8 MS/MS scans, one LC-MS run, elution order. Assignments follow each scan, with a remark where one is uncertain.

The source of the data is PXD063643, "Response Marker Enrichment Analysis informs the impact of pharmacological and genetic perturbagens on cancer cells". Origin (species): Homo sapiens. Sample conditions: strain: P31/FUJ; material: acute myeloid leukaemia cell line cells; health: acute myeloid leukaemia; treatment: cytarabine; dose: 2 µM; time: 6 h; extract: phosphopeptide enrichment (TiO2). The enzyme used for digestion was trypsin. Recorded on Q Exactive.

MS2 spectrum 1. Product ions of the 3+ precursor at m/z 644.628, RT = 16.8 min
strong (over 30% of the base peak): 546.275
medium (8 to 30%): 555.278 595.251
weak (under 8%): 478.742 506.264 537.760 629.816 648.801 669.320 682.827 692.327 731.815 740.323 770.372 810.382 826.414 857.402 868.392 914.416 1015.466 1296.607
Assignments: 506.264 (y5); 669.320 (y6); 770.372 (y7); 857.402 (y8); 914.416 (y9); 1015.466 (y10); 1296.607 (y13); 648.801 (y13(2+)); 692.327 (y14(2+))
Best candidate: S[Phospho]PVGKSPPSTGSTYGSSQK, probability 70%; alternatively SPVGKS[Phospho]PPSTGSTYGSSQK, probability 15%
Localization is not certain.
Organism: Homo sapiens
Observed mass: 1930.862 Da

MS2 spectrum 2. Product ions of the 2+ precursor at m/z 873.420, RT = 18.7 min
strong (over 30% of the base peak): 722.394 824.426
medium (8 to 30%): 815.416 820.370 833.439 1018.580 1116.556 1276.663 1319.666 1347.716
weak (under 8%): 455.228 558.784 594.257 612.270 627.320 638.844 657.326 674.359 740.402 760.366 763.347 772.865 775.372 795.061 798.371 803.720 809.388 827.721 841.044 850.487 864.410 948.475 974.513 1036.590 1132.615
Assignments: 820.370 (y8); 948.475 (y9); 1116.556 (y11); 558.784 (y11(2+)); 798.371 (b9); 455.228 (y5-H3PO4); 722.394 (y8-H3PO4); 850.487 (y9-H3PO4); 1018.580 (y11-H3PO4); 1132.615 (y12-H3PO4); 1276.663 (y14-H3PO4); 638.844 (y14-H3PO4(2+)); 1347.716 (y15-H3PO4); 674.359 (y15-H3PO4(2+)); 612.270 (b7-H2O); 1319.666 (b15-H3PO4); 824.426 (p-H3PO4(2+)); 864.410 (p-H2O(2+))
Best candidate: NSVAGSNPAKPGLGS[Phospho]PGR, probability 90%
Elemental formula: C69H117N24O27P
Matched intensity: 79%
Organism: Homo sapiens
Observed mass: 1744.825 Da
Order not shown by the fragments: N1-N7, P8-A9, P11-R18

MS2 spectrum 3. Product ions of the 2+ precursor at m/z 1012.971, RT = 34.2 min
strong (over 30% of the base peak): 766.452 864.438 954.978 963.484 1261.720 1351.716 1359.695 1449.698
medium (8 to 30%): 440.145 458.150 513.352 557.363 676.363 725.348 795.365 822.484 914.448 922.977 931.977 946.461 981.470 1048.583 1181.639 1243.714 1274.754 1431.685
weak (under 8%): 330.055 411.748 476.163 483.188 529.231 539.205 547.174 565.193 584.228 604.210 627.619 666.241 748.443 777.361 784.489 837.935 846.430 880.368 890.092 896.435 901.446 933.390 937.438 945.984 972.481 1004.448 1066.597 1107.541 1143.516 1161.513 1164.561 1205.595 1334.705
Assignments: 513.352 (y4); 864.438 (y7); 1359.695 (y12); 565.193 (b6); 666.241 (b7); 933.390 (b10); 1161.513 (b12); 766.452 (y7-H3PO4); 846.430 (y7-H2O); 1261.720 (y12-H3PO4); 547.174 (b6-H2O); 1143.516 (b12-H2O); 1004.448 (p-NH3(2+))
Best candidate: SM[Oxidation]GTGDTPGLEVPSS[Phospho]PLRK, probability 80%; alternatively SM[Oxidation]GTGDTPGLEVPS[Phospho]SPLRK, probability 10%
Localization is not certain.
Organism: Homo sapiens
Observed mass: 2023.927 Da

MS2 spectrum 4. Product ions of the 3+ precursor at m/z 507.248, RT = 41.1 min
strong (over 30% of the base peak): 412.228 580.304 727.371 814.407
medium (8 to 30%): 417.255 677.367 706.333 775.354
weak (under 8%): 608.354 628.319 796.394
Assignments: 580.304 (y4); 727.371 (y5); 814.407 (y6); 706.333 (b6); 796.394 (y6-H2O); 412.228 (b4-H3PO4); 608.354 (b6-H3PO4); 775.354 (b7-H2O)
Best candidate: SRS[Phospho]VPVSFYEIR, probability 55%; alternatively S[Phospho]RSVPVSFYEIR, probability 30%
Localization is not certain.
Organism: Homo sapiens
Observed mass: 1518.722 Da

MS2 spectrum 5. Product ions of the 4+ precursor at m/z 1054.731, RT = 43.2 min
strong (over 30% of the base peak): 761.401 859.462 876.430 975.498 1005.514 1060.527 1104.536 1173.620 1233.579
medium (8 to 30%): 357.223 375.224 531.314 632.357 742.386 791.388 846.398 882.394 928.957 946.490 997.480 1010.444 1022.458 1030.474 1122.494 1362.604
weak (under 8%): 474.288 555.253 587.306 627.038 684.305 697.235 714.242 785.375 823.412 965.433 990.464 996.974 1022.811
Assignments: 375.224 (y3); 474.288 (y4); 531.314 (y5); 632.357 (y6); 761.401 (y7); 876.430 (y8); 975.498 (y9); 1104.536 (y10); 1233.579 (y11); 1362.604 (y12); 859.462 (b8); 946.490 (b9); 1060.527 (b10); 1173.620 (b11); 587.306 (b11(2+)); 823.412 (b15(2+)); 1122.494 (y20-H2O(2+)); 357.223 (b3-H2O); 742.386 (b7-H2O); 928.957 (b17-H3PO4(2+))
Best candidate: FKVQGEAVSNIQENTQT[Phospho]PTVQEESEEEEVDETGVEVK, probability 35%; alternatively FKVQGEAVSNIQENTQTPTVQEES[Phospho]EEEEVDETGVEVK, probability 25%; alternatively FKVQGEAVSNIQENTQTPT[Phospho]VQEESEEEEVDETGVEVK, probability 20%; alternatively FKVQGEAVSNIQENT[Phospho]QTPTVQEESEEEEVDETGVEVK, probability 5%
Localization is not certain.
Organism: Homo sapiens
Observed mass: 4214.895 Da

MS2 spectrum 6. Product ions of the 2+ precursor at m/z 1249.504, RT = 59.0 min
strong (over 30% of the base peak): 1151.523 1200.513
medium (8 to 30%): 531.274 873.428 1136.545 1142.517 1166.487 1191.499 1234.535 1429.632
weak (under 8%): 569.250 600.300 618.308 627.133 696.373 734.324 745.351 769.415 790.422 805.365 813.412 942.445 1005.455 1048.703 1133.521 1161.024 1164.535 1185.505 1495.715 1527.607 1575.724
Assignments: 531.274 (y5); 618.308 (y6); 873.428 (y9); 569.250 (y11(2+)); 1234.535 (y12); 600.300 (y6-H2O); 942.445 (y10-H3PO4); 813.412 (y15-H3PO4(2+)); 1166.487 (b9-H3PO4); 1200.513 (p-H3PO4(2+))
Best candidate: S[Phospho]SEFEDFWRPPS[Phospho]PSASPASEK, probability 55%; alternatively SS[Phospho]EFEDFWRPPS[Phospho]PSASPASEK, probability 35%
Localization is not certain.
Organism: Homo sapiens
Observed mass: 2496.993 Da

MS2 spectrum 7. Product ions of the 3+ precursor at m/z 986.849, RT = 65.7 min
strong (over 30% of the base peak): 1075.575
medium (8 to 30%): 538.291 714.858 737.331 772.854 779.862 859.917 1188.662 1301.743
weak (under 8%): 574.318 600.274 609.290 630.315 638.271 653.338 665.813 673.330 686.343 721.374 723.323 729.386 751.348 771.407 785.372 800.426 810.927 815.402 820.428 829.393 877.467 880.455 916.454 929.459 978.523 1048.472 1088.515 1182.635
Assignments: 574.318 (y5); 721.374 (y6); 877.467 (y8); 978.523 (y9); 1075.575 (y10); 538.291 (y10(2+)); 1188.662 (y11); 1301.743 (y12); 1182.635 (y22(2+)); 1048.472 (b10); 737.331 (b14(2+)); 772.854 (b15(2+)); 829.393 (b16(2+)); 600.274 (b12-NH3(2+))
Best candidate: VLGASS[Phospho]PEARPAQEALLLPTGVFQVAEK, probability 70%; alternatively VLGAS[Phospho]SPEARPAQEALLLPTGVFQVAEK, probability 20%
Localization is not certain.
Organism: Homo sapiens
Observed mass: 2957.525 Da

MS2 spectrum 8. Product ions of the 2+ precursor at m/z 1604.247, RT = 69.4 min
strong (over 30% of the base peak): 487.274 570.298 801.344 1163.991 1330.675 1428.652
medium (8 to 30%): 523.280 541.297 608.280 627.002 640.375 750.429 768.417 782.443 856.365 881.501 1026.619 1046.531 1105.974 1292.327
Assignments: 856.365 (y8); 1428.652 (y14); 1163.991 (y22(2+)); 541.297 (b6); 640.375 (b7); 768.417 (b8); 881.501 (b9); 570.298 (y6-H3PO4); 1330.675 (y14-H3PO4); 523.280 (b6-H2O); 750.429 (b8-H2O)
Best candidate: VVLGDGVQLPPGDYS[Phospho]TTPGGTLFSTT[Phospho]PGGTR, probability 15%; alternatively VVLGDGVQLPPGDYSTT[Phospho]PGGTLFSTT[Phospho]PGGTR, probability 15%; alternatively VVLGDGVQLPPGDY[Phospho]STTPGGTLFSTT[Phospho]PGGTR, probability 10%; alternatively other, probability 60%
Localization is not certain.
Observed mass: 3206.479 Da